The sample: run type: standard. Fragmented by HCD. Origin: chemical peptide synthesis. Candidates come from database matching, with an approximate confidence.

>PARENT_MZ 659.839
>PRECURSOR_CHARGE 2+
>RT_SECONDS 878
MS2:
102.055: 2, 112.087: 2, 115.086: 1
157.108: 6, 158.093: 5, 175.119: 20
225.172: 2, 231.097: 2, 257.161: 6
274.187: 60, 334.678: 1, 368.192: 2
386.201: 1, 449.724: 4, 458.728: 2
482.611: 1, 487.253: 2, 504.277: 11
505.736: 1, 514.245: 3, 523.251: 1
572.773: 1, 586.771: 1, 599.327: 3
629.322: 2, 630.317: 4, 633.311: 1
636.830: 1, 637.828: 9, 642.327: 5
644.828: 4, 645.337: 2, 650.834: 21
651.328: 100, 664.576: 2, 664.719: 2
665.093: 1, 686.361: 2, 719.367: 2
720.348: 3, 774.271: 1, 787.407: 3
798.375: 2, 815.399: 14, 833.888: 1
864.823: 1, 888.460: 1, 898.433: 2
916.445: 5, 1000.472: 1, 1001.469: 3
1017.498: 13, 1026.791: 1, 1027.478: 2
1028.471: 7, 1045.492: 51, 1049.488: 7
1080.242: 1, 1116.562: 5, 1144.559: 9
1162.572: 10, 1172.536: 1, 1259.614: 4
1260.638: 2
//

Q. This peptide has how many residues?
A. Residue count: 12.

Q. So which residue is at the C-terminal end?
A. Arginine, R.

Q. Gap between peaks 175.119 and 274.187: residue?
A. It works out to 99.068, which fits valine (V) (residue mass 99.068).

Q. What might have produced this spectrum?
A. RLGGSQSETEVR - confident, 99%

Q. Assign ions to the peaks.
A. 102.06 -> imm E; 112.09 -> imm R-NH3; 157.11 -> y1-H2O; 158.09 -> y1-NH3; 175.12 -> y1; 231.10 -> int ET; 257.16 -> y2-NH3; 274.19 -> y2; 334.68 -> b7-H2O²⁺; 386.20 -> y3-NH3; 449.72 -> b9-H2O²⁺; 458.73 -> b9²⁺; 487.25 -> y4-NH3; 504.28 -> y4; 514.25 -> b10-H2O²⁺; 523.25 -> b10²⁺; 599.33 -> b6; 650.83 -> p-H2O²⁺; 651.33 -> p-NH3²⁺; 686.36 -> b7; 720.35 -> y6; 787.41 -> a8; 798.38 -> b8-NH3; 815.40 -> b8; 888.46 -> a9; 898.43 -> b9-H2O; 916.45 -> b9; 1017.50 -> a10; 1027.48 -> b10-H2O; 1028.47 -> b10-NH3; 1045.49 -> b10; 1049.49 -> y10; 1116.56 -> a11; 1144.56 -> b11; 1162.57 -> y11